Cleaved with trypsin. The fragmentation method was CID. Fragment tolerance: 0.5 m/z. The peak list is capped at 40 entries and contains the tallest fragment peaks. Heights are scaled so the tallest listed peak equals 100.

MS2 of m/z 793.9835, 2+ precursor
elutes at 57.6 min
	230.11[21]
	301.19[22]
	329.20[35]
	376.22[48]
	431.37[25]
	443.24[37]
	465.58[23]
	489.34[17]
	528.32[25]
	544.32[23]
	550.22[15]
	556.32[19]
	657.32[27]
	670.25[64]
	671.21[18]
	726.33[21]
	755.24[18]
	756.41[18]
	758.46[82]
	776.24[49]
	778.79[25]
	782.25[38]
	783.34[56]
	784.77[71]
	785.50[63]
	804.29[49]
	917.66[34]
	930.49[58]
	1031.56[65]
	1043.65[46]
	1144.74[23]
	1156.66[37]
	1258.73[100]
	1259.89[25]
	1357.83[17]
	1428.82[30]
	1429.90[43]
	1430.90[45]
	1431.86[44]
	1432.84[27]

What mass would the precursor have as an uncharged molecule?
1585.952 Da, obtained as 2 × (m/z − 1.00728).

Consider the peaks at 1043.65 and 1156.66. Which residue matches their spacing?
Peak-to-peak difference 113.01; matches leucine or isoleucine (L/I), residue mass 113.08.

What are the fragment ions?
301.19 -> a1; 329.20 -> b1; 431.37 -> y5; 443.24 -> b2; 528.32 -> a3; 544.32 -> y6; 556.32 -> b3; 657.32 -> y7; 670.25 -> b4; 671.21 -> b4 isotope; 783.34 -> b5; 784.77 -> precursor-H2O++; 804.29 -> y8; 917.66 -> y9; 930.49 -> b6; 1031.56 -> y10; 1043.65 -> b7; 1144.74 -> y11; 1156.66 -> b8; 1258.73 -> y12; 1259.89 -> y12 isotope

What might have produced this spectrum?
(+229.16)-VNLNIFLLGAAGR
Estimated confidence: near certain

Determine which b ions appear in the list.
b1, b2, b3, b4, b5, b6, b7 and b8.

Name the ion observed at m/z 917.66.
m/z 917.66 is due to y9, that is, the last 9 residues (IFLLGAAGR), charge 1+.

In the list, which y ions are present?
y5, y6, y7, y8, y9, y10, y11 and y12.